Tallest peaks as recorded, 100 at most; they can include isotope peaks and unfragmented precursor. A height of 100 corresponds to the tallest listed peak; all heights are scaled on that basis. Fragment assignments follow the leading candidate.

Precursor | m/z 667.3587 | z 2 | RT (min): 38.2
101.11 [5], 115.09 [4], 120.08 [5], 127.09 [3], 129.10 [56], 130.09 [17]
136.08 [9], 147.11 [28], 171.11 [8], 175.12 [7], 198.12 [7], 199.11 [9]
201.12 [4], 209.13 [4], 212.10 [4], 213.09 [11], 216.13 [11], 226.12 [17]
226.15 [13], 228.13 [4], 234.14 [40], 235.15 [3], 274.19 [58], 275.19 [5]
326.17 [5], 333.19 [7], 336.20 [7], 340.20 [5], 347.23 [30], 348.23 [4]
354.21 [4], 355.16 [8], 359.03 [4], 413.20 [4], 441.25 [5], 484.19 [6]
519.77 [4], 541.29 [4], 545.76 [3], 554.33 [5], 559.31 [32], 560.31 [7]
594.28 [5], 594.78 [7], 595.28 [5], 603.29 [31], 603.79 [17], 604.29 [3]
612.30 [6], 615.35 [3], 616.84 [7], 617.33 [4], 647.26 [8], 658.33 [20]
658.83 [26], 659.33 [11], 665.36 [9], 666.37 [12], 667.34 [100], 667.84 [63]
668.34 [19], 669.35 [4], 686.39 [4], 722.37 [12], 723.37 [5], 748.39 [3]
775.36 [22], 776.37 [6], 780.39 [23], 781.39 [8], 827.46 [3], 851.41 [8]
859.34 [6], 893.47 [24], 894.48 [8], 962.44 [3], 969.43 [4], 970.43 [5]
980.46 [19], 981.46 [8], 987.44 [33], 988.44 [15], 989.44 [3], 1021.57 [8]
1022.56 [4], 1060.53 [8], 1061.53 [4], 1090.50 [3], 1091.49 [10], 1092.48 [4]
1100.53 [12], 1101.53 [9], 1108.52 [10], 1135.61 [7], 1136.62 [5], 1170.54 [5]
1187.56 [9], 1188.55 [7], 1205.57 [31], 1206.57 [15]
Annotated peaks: y1 at 175.12; y2 at 274.19; y5 at 665.36; y6 at 780.39; y7 at 893.47; y8 at 1021.57; y9 at 1135.61; y10^2 at 616.84; b2 at 199.11; b4 at 441.25; b5 at 554.33; b6 at 669.35; b9 at 1060.53; y9-H2O^2 at 559.31; a2 at 171.11; internal-PNK at 340.20; imm. K at 101.11; imm. Y at 136.08; y2 M+1 at 275.19; y10^2 M+1 at 617.33; y6 M+1 at 781.39; y7 M+1 at 894.48; b9 M+1 at 1061.53; y9 M+1 at 1136.62
Likeliest peptide: TPNKIDLYDVR
Assignment confidence: 99%
Chemical formula: C59H96N16O19
Theoretical neutral mass: 1332.7038 Da
Bonds covered: 8 of 10
Precursor neutral mass: 1332.703 Da
Residues whose order the peaks leave open: L7-D9

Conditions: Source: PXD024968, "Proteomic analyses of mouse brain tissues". The sample originates from Mus musculus. Digest: trypsin. Which instrument and fragmentation? Q Exactive HF and HCD.